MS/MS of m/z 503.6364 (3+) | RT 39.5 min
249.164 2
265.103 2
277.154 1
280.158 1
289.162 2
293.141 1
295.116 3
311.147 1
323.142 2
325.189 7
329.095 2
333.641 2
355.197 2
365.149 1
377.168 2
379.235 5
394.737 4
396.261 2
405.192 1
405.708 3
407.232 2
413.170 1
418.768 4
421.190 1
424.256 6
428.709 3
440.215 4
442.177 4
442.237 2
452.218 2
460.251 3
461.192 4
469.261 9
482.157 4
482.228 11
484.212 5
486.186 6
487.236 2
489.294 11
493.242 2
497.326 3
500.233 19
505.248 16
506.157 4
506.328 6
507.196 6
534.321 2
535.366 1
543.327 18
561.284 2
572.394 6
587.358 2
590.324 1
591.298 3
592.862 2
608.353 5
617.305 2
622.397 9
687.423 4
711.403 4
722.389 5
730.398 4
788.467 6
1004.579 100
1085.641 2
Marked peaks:
325.189	b3
394.737	y7++
396.261	a4
407.232	b4-NH3
424.256	b4
534.321	y10-H2O++
543.327	y10++
572.394	y5
590.324	b6-H2O
592.862	y11++
608.353	b6
687.423	y6
788.467	y7
1085.641	y10
Proposed sequence: PNLVPSITDKRIVG, very likely, 90%
Mods: none | Formula: C67H117N19O20 | Precursor mass error: +10.0 ppm | Share of listed intensity explained: 18% | Bonds covered: 6 of 13 | Protein match: Cytochrome c oxidase subunit 5B, mitochondrial (Cadr_000029869, A0A5N4CDV7) | Organism: Camelus dromedarius | Precursor neutral mass: 1507.887 Da | Order not fixed by the main ion series: P1-L3, P5-S6, K10-G14

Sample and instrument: organism=Camelus dromedarius. Experimental condition: run type: fraction series; material: supraoptic nucleus; setting: summer; extract: aqueous 2,5-dihydroxybenzoic acid extract, C18 HPLC fraction. Proteolytic digestion was not part of the sample preparation. Acquisition was done on impact HD.